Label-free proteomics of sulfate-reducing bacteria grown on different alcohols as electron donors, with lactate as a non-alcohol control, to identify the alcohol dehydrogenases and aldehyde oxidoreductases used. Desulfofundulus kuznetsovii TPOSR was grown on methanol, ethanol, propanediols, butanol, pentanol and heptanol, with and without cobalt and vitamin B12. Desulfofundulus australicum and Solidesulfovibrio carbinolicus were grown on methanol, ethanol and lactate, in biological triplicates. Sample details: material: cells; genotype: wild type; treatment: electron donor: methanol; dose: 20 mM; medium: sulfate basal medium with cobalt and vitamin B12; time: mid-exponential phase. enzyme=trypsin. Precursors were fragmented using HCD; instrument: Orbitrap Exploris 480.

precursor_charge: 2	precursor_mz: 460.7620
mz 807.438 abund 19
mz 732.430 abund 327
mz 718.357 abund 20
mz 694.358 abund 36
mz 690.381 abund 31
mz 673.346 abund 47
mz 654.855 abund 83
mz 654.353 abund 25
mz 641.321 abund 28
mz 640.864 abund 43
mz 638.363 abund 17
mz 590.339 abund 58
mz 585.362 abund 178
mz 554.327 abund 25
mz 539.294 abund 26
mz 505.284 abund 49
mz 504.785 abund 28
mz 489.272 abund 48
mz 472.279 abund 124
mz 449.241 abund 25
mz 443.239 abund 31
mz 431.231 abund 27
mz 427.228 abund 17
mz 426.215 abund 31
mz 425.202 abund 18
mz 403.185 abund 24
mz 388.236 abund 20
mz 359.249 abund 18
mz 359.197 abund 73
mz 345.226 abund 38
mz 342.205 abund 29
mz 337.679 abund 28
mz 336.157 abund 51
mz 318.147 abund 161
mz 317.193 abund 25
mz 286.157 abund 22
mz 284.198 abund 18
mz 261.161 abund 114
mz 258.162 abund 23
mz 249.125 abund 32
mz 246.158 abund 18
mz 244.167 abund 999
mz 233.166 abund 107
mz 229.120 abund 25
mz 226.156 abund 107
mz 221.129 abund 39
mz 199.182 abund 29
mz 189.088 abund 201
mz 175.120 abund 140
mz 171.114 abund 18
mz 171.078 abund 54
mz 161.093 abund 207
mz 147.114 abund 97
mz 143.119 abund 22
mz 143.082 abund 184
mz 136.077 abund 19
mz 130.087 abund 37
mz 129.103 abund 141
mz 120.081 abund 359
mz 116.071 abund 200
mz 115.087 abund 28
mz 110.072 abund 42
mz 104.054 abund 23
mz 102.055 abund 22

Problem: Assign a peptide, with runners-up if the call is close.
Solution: STFLIDPK
Confidence: 99%

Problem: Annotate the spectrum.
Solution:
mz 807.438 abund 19 ?
mz 732.430 abund 327 y6+
mz 718.357 abund 20 ?
mz 694.358 abund 36 ?
mz 690.381 abund 31 ?
mz 673.346 abund 47 ?
mz 654.855 abund 83 ?
mz 654.353 abund 25 ?
mz 641.321 abund 28 ?
mz 640.864 abund 43 ?
mz 638.363 abund 17 ?
mz 590.339 abund 58 ?
mz 585.362 abund 178 y5+
mz 554.327 abund 25 ?
mz 539.294 abund 26 ?
mz 505.284 abund 49 ?
mz 504.785 abund 28 ?
mz 489.272 abund 48 int FLID
mz 472.279 abund 124 y4+
mz 449.241 abund 25 b4+
mz 443.239 abund 31 ?
mz 431.231 abund 27 b4-H2O+
mz 427.228 abund 17 ?
mz 426.215 abund 31 ?
mz 425.202 abund 18 ?
mz 403.185 abund 24 ?
mz 388.236 abund 20 ?
mz 359.249 abund 18 ?
mz 359.197 abund 73 y3+
mz 345.226 abund 38 ?
mz 342.205 abund 29 int LID
mz 337.679 abund 28 ?
mz 336.157 abund 51 b3+
mz 318.147 abund 161 b3-H2O+
mz 317.193 abund 25 ?
mz 286.157 abund 22 ?
mz 284.198 abund 18 ?
mz 261.161 abund 114 int FL
mz 258.162 abund 23 ?
mz 249.125 abund 32 int TF
mz 246.158 abund 18 ?
mz 244.167 abund 999 y2+
mz 233.166 abund 107 int FL-CO
mz 229.120 abund 25 int ID
mz 226.156 abund 107 y2-H2O+
mz 221.129 abund 39 int TF-CO
mz 199.182 abund 29 ?
mz 189.088 abund 201 b2+
mz 175.120 abund 140 ?
mz 171.114 abund 18 ?
mz 171.078 abund 54 b2-H2O+
mz 161.093 abund 207 a2+
mz 147.114 abund 97 y1+
mz 143.119 abund 22 ?
mz 143.082 abund 184 ?
mz 136.077 abund 19 ?
mz 130.087 abund 37 y1-NH3+
mz 129.103 abund 141 y1-H2O+
mz 120.081 abund 359 immonium F
mz 116.071 abund 200 ?
mz 115.087 abund 28 ?
mz 110.072 abund 42 ?
mz 104.054 abund 23 ?
mz 102.055 abund 22 ?